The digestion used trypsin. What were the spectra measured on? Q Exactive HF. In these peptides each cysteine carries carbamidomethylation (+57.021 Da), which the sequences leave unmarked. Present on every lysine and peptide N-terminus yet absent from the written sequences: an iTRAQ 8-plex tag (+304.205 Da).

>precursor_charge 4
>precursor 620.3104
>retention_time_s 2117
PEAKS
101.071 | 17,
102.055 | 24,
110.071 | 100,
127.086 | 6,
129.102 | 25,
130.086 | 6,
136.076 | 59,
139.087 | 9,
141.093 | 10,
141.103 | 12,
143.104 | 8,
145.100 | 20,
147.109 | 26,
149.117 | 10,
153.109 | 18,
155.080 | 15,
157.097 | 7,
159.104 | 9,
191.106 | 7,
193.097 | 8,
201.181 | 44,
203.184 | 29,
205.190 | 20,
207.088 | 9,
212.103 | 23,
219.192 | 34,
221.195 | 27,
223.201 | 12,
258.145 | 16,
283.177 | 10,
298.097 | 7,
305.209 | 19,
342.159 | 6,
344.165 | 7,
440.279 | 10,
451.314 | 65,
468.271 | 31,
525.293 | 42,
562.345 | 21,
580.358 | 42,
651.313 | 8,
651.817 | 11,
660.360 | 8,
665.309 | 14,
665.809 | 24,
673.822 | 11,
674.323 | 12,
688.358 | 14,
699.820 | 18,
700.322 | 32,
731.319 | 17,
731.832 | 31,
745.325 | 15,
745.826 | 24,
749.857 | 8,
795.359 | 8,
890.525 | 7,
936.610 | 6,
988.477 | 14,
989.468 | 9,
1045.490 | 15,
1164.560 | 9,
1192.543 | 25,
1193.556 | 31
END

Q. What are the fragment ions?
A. 451.314 y1, 580.358 y2, 890.525 y6, 468.271 b1, 525.293 b2, 688.358 b3, 988.477 b6, 1045.490 b7, 1192.543 b8, 665.309 b9^2, 745.325 b10^2, 562.345 y2-H2O, 440.279 a1, 660.360 a3, 1164.560 a8, 212.103 int PGG, 101.071 imm(Q), 102.055 imm(E), 110.071 imm(H), 136.076 imm(Y), 305.209 tag ion, 745.826 b10^2 13C, 1193.556 b8 13C

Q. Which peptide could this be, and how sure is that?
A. YGYQGDGFHCVPGGVEK
Confidence: confident, 99%

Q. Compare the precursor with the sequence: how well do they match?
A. The computed m/z is 620.3138; the error is therefore -5.4 ppm.

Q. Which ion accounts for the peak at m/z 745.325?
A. m/z 745.325 is due to b10^2, that is, the first 10 residues (YGYQGDGFHC), charge 2+.

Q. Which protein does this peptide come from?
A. Nidogen-1 (NID1, A0A452FG20), residues 838 to 854.